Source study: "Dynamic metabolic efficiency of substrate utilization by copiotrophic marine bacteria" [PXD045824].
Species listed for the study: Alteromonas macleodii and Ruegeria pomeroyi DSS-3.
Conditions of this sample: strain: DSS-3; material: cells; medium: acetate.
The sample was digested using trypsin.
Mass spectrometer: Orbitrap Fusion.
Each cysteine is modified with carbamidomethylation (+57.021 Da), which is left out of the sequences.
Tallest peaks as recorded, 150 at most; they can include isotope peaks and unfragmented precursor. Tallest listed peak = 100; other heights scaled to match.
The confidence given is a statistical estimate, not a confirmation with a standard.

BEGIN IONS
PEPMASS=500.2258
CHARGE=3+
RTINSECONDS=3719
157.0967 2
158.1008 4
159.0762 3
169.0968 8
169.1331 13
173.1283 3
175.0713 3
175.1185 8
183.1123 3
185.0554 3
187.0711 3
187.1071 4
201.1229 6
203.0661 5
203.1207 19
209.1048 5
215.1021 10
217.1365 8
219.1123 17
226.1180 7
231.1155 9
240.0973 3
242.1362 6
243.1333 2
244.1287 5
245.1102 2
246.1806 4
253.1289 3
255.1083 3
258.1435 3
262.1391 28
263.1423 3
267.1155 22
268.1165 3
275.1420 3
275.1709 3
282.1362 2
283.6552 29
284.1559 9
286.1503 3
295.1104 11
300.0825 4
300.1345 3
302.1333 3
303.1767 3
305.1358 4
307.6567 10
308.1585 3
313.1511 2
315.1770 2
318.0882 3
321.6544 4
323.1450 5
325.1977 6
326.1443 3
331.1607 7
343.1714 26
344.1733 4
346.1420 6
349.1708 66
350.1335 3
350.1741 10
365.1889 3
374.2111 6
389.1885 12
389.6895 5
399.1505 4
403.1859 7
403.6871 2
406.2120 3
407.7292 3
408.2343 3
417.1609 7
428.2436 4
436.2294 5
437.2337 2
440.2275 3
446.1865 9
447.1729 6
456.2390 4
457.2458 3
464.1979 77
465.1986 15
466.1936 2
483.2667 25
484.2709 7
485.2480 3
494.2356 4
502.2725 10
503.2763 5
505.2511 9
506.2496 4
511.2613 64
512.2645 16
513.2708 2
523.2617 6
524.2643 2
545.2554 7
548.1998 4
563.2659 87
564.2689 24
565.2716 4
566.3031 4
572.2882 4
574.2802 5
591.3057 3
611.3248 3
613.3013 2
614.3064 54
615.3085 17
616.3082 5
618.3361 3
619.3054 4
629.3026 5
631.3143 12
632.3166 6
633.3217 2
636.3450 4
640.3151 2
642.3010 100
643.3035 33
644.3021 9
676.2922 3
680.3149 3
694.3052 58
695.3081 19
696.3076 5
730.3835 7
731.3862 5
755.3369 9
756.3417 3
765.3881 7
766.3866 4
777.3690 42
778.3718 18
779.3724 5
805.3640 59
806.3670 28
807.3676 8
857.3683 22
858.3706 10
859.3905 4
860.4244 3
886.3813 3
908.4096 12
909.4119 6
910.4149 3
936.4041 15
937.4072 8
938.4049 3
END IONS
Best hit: ADRPAMYMVDSDK (confident)
Molecular formula: C62H99N17O22S2; Monoisotopic mass: 1497.6592 Da; Error: -2.4 ppm; Intensity explained: 76%; Bonds covered: 10 of 12; Source protein: Isocitrate dehydrogenase [NADP] (icd, Q5LKR6); Position in protein: 324-336
Marked peaks:
* 642.3010 = b_6
* 563.2659 = y_5
* 464.1979 = y_4
* 349.1708 = y_3
* 511.2613 = b_5
* 805.3640 = b_7
* 694.3052 = y_6
* 614.3064 = a_6
* 777.3690 = a_7
* 643.3035 = b_6 13C
* 806.3670 = b_7 13C
* 262.1391 = y_2
* 343.1714 = b_3
* 483.2667 = a_5
* 564.2689 = y_5 13C
* 267.1155 = int(MY-CO)
* 857.3683 = y_7
* 203.1207 = int(MV-CO)
* 695.3081 = y_6 13C
* 778.3718 = a_7 13C
* 615.3085 = a_6 13C
* 512.2645 = b_5 13C
* 936.4041 = b_8
* 465.1986 = y_4 13C
* 908.4096 = a_8
* 295.1104 = int(MY)
* 215.1021 = int(VD)
* 350.1741 = y_3 13C
* 858.3706 = y_7 13C
* 446.1865 = y_4-H2O
* 231.1155 = int(MV)
* 644.3021 = b_6 13C2
* 807.3676 = b_7 13C2
* 937.4072 = b_8 13C
* 169.0968 = int(PA)
* 417.1609 = int(VDSD)
* 484.2709 = a_5 13C
* 403.1859 = b_7²⁺
* 545.2554 = y_5-H2O
* 331.1607 = y_3-H2O
* 909.4119 = a_8 13C
* 346.1420 = int(MVD)
* 325.1977 = int(RPA)
* 447.1729 = y_4-NH3
* 244.1287 = y_2-H2O
* 779.3724 = a_7 13C2
* 203.0661 = int(DS)
* 696.3076 = y_6 13C2
* 616.3082 = a_6 13C2
* 565.2716 = y_5 13C2
* 456.2390 = int(RPAM)
* 187.1071 = int(VD-CO)
* 344.1733 = b_3 13C
* 494.2356 = b_5-NH3
* 321.6544 = b_6²⁺
* 185.0554 = int(DS-H2O)
* 302.1333 = int(VDS)
* 326.1443 = b_3-NH3
* 938.4049 = b_8 13C2
* 263.1423 = y_2 13C
* 159.0762 = a_2
* 187.0711 = b_2
* 268.1165 = int(MY-CO) 13C
* 676.2922 = y_6-H2O
* 440.2275 = b_4
* 910.4149 = a_8 13C2
* 457.2458 = int(RPAM) 13C
* 300.1345 = int(PAM)
* 175.0713 = int(DS-CO)
* 403.6871 = b_7²⁺ 13C
* 282.1362 = y_5²⁺
* 315.1770 = a_3
* 245.1102 = y_2-NH3
* 513.2708 = b_5 13C2
Probably mixed in: HANLSLEVEQAQR [z=3] - y_1 175.1185, b_2 209.1048, y_2 303.1767, b_3 323.1450, y_3 374.2111, b_4 436.2294, y_4 502.2725, b_5 523.2617, y_5 631.3143, b_6 636.3450, y_6 730.3835, b_7 765.3881